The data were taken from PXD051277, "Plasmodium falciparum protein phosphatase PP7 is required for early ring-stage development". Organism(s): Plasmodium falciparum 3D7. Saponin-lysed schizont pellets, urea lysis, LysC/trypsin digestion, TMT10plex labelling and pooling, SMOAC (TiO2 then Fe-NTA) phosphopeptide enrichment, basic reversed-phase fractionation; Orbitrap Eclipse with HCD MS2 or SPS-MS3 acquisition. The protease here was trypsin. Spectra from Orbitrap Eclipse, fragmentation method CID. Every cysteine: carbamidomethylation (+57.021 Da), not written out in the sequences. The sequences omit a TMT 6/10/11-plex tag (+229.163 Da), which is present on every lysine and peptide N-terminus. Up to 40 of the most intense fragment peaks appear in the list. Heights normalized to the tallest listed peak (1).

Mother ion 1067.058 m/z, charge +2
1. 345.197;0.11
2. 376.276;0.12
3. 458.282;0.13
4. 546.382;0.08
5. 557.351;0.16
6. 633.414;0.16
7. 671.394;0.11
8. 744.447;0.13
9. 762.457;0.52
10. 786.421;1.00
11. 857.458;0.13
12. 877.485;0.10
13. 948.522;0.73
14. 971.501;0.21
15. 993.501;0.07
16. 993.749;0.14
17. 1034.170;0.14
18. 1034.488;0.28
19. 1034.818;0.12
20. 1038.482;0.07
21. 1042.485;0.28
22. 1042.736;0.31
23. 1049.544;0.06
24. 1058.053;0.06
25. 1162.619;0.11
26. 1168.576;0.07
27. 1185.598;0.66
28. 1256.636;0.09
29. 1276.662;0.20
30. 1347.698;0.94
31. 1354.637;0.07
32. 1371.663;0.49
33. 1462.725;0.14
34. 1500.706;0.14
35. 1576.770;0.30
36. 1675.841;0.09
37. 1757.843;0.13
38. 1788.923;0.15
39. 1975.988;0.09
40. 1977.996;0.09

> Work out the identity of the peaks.
376.276,y1 +K
546.382,y3 +GL
633.414,y4 +S
762.457,y5 +E
877.485,y6 +D
948.522,y7 +A
1162.619,y9 +VD
1276.662,y10 +N
1347.698,y11 +A
1462.725,y12 +D
1576.770,y13 +N
1675.841,y14 +V
1788.923,y15 +L
345.197,b1 +D
458.282,b2 +L
557.351,b3 +V
671.394,b4 +N
786.421,b5 +D
857.458,b6 +A
971.501,b7 +N
1185.598,b9 +VD
1256.636,b10 +A
1371.663,b11 +D
1500.706,b12 +E
1757.843,b15 +SGL
744.447,y5-H2O
1168.576,b9-NH3
1354.637,b11-NH3
1058.053,p-H2O^2

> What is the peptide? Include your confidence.
DLVNDANVDADESGLK, near certain, 99%

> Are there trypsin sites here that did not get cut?
No missed cleavages.

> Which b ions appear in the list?
b1, b2, b3, b4, b5, b6, b7, b9, b10, b11, b12 and b15.

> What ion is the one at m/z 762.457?
It is y5 at m/z 762.457: the last 5 residues (ESGLK), charge 1+.